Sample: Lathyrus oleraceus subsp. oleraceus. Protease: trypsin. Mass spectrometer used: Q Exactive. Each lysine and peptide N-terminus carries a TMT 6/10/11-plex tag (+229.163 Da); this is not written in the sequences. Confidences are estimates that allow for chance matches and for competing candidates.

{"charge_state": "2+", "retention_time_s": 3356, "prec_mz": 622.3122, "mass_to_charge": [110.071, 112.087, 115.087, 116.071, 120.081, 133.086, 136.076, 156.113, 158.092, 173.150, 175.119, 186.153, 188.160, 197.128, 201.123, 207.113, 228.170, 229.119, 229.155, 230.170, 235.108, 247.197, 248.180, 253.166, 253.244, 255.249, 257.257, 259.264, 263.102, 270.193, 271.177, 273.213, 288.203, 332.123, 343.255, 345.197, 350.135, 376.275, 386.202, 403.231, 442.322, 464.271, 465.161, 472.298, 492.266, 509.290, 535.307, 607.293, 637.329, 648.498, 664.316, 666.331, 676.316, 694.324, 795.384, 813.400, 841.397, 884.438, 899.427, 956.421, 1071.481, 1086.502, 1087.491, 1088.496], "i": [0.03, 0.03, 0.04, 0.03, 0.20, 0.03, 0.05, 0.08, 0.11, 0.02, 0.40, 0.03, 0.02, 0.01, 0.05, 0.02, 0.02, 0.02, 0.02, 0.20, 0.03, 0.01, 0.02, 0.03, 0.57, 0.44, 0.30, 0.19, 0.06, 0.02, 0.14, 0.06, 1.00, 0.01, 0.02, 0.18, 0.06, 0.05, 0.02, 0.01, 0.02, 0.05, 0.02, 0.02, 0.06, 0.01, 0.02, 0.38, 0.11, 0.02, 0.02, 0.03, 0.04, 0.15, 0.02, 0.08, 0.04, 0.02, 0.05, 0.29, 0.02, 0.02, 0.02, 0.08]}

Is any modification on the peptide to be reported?
No modifications to list.

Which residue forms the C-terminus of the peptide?
Arginine (R).

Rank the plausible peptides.
DFDSFDLR
Match probability: 99%

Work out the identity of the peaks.
Imm-R-NH3 = 112.09; Imm-F = 120.08; y1-NH3 = 158.09; y1 = 175.12; int. DL-CO = 201.12; int. SF-CO = 207.11; int. DL = 229.12; tag ion = 230.17; int. SF = 235.11; int. FD = 263.10; y2-H2O = 270.19; y2-NH3 = 271.18; y2 = 288.20; int. FDS-H2O = 332.12; b1 = 345.20; int. FDS = 350.14; y3-NH3 = 386.20; y3 = 403.23; a2 = 464.27; int. DSFD = 465.16; b2 = 492.27; b3 = 607.29; y5 = 637.33; a4 = 666.33; b4-H2O = 676.32; b4 = 694.32; a5 = 813.40; b5 = 841.40; y7 = 899.43; b6 = 956.42